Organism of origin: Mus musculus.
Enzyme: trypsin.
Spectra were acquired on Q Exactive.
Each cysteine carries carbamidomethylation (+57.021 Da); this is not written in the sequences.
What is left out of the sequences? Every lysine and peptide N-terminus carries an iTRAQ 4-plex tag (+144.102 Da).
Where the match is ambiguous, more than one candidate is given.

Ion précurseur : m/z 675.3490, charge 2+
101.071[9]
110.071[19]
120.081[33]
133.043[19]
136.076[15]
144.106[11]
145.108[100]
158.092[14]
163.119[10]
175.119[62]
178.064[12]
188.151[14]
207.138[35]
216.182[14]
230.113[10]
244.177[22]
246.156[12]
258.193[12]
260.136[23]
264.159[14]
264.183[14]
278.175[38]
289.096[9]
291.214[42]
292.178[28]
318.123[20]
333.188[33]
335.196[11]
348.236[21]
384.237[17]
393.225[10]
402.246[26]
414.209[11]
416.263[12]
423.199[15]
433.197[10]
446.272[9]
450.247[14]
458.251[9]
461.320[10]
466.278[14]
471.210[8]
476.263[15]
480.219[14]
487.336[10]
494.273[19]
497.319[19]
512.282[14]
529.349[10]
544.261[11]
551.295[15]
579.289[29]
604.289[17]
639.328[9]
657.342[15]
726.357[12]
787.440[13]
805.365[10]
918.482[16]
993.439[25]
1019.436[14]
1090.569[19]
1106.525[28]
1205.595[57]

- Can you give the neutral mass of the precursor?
  Subtract 1.00728 from the m/z and multiply the result by 2: 1348.683 Da.

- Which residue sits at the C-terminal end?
  R (arginine).

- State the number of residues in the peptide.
  11 residues.

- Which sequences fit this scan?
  {"DATMNQVLASR": 0.99}

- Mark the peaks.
  145.11 = whole tag, 175.12 = y1, 333.19 = y3, 260.14 = b1, 1090.57 = y10, 918.48 = y8, 158.09 = y1-NH3, 787.44 = y7, 414.21 = b3-H2O, 805.37 = b6, 101.07 = imm(Q), 446.27 = y4

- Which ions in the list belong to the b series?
  b1 and b6.

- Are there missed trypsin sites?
  Zero.